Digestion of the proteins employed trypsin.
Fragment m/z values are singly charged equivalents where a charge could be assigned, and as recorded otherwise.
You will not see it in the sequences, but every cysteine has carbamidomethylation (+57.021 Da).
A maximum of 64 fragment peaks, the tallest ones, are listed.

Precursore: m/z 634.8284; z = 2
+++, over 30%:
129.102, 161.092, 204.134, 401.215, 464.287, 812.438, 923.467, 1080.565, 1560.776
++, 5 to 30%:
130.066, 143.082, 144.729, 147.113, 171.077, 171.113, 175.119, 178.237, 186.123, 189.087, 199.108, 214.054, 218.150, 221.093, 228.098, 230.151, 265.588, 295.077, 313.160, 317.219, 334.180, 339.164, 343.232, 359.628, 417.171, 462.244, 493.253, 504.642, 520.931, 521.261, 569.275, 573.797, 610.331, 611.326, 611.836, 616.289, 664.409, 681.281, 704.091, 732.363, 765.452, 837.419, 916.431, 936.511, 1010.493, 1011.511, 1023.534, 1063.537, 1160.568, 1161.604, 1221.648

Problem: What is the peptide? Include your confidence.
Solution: STGSGNTTVFIGK [0.99]

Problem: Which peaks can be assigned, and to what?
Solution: {"y1-H2O": 129.10, "y1": 147.11, "a2": 161.09, "b2-H2O": 171.08, "IG internal": 171.11, "y2-H2O": 186.12, "b2": 189.09, "y2": 204.13, "b3-H2O": 228.10, "y3": 317.22, "y4": 464.29, "y6": 664.41, "y7": 765.45, "y9": 936.51, "y10": 1023.53, "y11-NH3": 1063.54, "y11": 1080.57}

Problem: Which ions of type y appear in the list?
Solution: y1, y2, y3, y4, y6, y7, y9, y10 and y11.

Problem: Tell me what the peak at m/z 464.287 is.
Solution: m/z 464.287 represents y4, namely the last 4 residues (FIGK), charge 1+.